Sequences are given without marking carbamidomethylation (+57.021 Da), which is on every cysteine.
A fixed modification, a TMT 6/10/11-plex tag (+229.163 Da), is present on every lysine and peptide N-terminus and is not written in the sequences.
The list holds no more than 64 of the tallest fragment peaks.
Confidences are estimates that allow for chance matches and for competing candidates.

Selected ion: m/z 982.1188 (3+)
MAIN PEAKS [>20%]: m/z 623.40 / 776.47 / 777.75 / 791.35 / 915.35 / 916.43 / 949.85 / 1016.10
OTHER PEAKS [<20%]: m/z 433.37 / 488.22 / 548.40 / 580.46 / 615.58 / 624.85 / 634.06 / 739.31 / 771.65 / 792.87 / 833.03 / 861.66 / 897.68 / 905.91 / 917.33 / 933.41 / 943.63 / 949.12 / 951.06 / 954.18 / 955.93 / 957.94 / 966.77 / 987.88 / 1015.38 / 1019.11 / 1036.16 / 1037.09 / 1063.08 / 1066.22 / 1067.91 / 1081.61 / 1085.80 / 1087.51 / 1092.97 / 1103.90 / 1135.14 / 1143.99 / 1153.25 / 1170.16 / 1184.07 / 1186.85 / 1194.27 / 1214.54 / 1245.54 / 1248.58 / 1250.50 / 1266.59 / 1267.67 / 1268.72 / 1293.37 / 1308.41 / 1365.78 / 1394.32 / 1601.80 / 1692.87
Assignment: EDSPLGSPGS(ph)QPGT(ph)PDEQPVFGK, likely, 70% / EDSPLGS(ph)PGSQPGT(ph)PDEQPVFGK, long shot, 25% / EDS(ph)PLGSPGSQPGT(ph)PDEQPVFGK, long shot, 5%
Same sequence; the site is what is uncertain.
Measured neutral mass: 2943.335 Da
Matched peaks for the leading candidate: 949.85 p-98(3+); 791.35 y12(2+); 776.47 y5; 915.35 b7; 623.40 y9(2+); 1266.59 b11-98; 1036.16 b18-98(2+); 966.77 y15(2+) or y16-98(2+); 1267.67 b11-98 isotope; 957.94 y15-18(2+); 1135.14 y19-18(2+); 1087.51 y18(2+); 433.37 y2; 1015.38 y16(2+); 580.46 y3; 1601.80 b14-98; 1293.37 y22(2+); 634.06 b11-98(2+); 1245.54 y9

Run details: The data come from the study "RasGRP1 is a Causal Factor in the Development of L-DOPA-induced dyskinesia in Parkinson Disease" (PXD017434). The biological material was derived from Mus musculus. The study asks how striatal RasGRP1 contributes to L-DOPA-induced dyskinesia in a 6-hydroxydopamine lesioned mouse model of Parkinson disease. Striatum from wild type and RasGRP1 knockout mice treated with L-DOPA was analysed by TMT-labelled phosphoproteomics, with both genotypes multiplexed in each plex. Sample conditions: material: striatum; treatment: L-DOPA; extract: phosphopeptide enrichment (Fe-NTA). enzyme=trypsin. Measured on Orbitrap Fusion (CID). Fragment m/z values are accurate only to about 0.5.